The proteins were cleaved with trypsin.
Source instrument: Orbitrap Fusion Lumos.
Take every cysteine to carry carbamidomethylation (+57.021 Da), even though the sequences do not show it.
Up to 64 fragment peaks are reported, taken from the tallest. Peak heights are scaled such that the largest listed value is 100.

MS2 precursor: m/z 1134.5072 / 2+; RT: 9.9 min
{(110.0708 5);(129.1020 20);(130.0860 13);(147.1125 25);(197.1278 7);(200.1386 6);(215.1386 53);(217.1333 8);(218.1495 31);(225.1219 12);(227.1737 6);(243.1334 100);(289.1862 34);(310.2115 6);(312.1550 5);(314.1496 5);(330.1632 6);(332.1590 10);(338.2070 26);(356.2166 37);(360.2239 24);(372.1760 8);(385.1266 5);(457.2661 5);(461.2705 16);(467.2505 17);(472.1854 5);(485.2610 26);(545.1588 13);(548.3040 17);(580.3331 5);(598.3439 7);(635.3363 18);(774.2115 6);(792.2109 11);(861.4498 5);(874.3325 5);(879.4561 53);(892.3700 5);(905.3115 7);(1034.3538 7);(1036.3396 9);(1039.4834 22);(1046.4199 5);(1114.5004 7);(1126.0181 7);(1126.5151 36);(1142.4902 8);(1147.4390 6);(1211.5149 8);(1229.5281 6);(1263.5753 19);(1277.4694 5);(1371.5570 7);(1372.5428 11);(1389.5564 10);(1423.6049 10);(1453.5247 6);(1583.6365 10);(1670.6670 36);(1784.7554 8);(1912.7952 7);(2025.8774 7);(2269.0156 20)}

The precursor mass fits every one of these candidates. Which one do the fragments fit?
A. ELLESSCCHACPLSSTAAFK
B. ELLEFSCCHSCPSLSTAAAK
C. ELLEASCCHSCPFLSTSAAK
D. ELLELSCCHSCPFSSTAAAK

Chosen: D (ELLELSCCHSCPFSSTAAAK).

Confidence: almost certain, 99%
Explained peaks: 243.13 (b2) | 215.14 (a2) | 879.46 (y9) | 356.22 (b3) | 1670.67 (y15) | 1126.52 (y11) | 289.19 (y3) | 218.15 (y2) | 485.26 (b4) | 338.21 (b3-H2O) | 147.11 (y1) | 360.22 (y4) | 1039.48 (y10) | 129.10 (y1-H2O) | 1263.58 (y12) | 635.34 (y7) | 467.25 (b4-H2O) | 548.30 (y6) | 461.27 (y5) | 545.16 (internal-SCCH) | 130.09 (y1-NH3) | 225.12 (b2-H2O) | 1389.56 (b11) | 1583.64 (y14) | 332.16 (internal-PFS) | 1423.60 (y13) | 1142.49 (b9) | 1211.51 (b10-H2O) | 598.34 (b5) | 1912.80 (y17) | 1371.56 (b11-H2O) | 1114.50 (a9) | 2025.88 (y18) | 1229.53 (b10) | 200.14 (y2-H2O) | 330.16 (internal-ELS) | 227.17 (internal-LL) | 385.13 (internal-CHS) | 580.33 (b5-H2O) | 861.45 (y9-H2O) | 110.07 (imm H) | 457.27 (a4) | 314.15 (internal-PFS-H2O) | 312.16 (internal-ELS-H2O)